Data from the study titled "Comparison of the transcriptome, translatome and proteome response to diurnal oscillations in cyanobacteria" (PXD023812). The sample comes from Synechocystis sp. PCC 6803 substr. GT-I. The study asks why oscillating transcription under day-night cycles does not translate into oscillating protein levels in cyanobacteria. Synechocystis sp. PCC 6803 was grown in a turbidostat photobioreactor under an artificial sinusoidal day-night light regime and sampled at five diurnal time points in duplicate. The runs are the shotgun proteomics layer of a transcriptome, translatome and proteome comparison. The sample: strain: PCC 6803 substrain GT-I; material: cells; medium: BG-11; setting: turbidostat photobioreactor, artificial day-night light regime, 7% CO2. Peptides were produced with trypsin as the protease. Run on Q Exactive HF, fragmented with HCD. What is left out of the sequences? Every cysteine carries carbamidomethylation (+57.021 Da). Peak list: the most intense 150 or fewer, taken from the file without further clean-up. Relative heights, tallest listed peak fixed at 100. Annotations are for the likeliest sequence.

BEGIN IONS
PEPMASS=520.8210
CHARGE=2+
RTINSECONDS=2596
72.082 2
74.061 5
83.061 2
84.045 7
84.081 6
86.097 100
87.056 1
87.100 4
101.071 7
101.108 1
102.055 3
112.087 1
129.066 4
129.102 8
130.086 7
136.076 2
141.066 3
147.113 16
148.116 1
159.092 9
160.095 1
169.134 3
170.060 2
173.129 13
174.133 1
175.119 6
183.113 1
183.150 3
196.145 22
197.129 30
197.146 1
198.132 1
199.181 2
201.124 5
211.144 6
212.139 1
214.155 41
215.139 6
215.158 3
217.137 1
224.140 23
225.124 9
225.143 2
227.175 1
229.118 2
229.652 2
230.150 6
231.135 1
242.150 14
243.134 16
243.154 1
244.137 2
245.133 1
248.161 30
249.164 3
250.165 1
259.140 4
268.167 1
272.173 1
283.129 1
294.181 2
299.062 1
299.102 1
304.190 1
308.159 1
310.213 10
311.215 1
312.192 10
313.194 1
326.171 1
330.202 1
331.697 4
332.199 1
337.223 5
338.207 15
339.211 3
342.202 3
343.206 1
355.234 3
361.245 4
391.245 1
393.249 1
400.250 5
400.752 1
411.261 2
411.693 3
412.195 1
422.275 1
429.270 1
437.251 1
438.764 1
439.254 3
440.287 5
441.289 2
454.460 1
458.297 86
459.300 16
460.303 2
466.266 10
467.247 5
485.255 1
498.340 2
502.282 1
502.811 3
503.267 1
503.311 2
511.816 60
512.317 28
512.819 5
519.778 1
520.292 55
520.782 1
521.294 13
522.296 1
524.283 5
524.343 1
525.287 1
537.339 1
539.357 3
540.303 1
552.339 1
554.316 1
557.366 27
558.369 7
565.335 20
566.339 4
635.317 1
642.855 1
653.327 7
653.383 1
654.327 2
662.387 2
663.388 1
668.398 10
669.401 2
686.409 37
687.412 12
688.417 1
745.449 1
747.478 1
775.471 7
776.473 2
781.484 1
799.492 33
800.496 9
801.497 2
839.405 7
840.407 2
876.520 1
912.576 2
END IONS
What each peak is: 147.113 -> y1; 248.161 -> y2; 361.245 -> y3; 458.297 -> y4; 229.652 -> y4²⁺; 557.366 -> y5; 686.409 -> y6; 799.492 -> y7; 400.250 -> y7²⁺; 912.576 -> y8; 242.150 -> b2; 355.234 -> b3; 129.102 -> y1-H2O; 130.086 -> y1-NH3; 230.150 -> y2-H2O; 231.135 -> y2-NH3; 440.287 -> y4-H2O; 539.357 -> y5-H2O; 668.398 -> y6-H2O; 781.484 -> y7-H2O; 391.245 -> y7-H2O²⁺; 224.140 -> b2-H2O; 225.124 -> b2-NH3; 337.223 -> b3-H2O; 338.207 -> b3-NH3; 466.266 -> b4-H2O; 467.247 -> b4-NH3; 565.335 -> b5-H2O; 662.387 -> b6-H2O; 775.471 -> b7-H2O; 876.520 -> b8-H2O; 101.071 -> a1; 214.155 -> a2; 511.816 -> prec-H2O²⁺; 169.134 -> int(VP-CO); 183.150 -> int(PL-CO); 197.129 -> int(VP); 199.181 -> int(LI-CO); 201.124 -> int(EV-CO); 211.144 -> int(PL); 215.139 -> int(LT); 227.175 -> int(LI); 229.118 -> int(EV); 243.134 -> int(IE); 294.181 -> int(PLT-H2O); 308.159 -> int(EVP-H2O); 310.213 -> int(VPL); 312.192 -> int(PLT); 326.171 -> int(EVP); 342.202 -> int(IEV); 411.261 -> int(VPLT); 439.254 -> int(IEVP); 72.082 -> immonium V; 74.061 -> immonium T; 84.045 -> immonium E-H2O; 84.081 -> immonium K-NH3; 86.097 -> immonium L/I; 101.108 -> immonium K; 102.055 -> immonium E; 87.100 -> immonium L/I 13C; 148.116 -> y1 13C; 198.132 -> int(VP) 13C; 215.158 -> a2 13C; 225.143 -> b2-H2O 13C; 243.154 -> b2 13C; 244.137 -> int(IE) 13C; 249.164 -> y2 13C; 250.165 -> y2 13C2; 311.215 -> int(VPL) 13C; 313.194 -> int(PLT) 13C; 339.211 -> b3-NH3 13C; 343.206 -> int(IEV) 13C; 400.752 -> y7²⁺ 13C; 441.289 -> y4-H2O 13C; 459.300 -> y4 13C; 460.303 -> y4 13C2; 512.317 -> prec-H2O²⁺ 13C; 512.819 -> prec-H2O²⁺ 13C2; 558.369 -> y5 13C; 566.339 -> b5-H2O 13C; 663.388 -> b6-H2O 13C; 669.401 -> y6-H2O 13C; 687.412 -> y6 13C; 688.417 -> y6 13C2; 776.473 -> b7-H2O 13C; 800.496 -> y7 13C; 801.497 -> y7 13C2
ID: QLIEVPLTK (0.99)
PTMs: none; Chemical formula: C48H85N11O14; Theoretical neutral mass: 1039.6277 Da; Matched intensity: 81%; Bonds covered: 8 of 8; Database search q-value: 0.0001; Protein match: Small ribosomal subunit protein uS5 (rpsE, P73304); Residues: 76-84; Observed mass: 1039.627 Da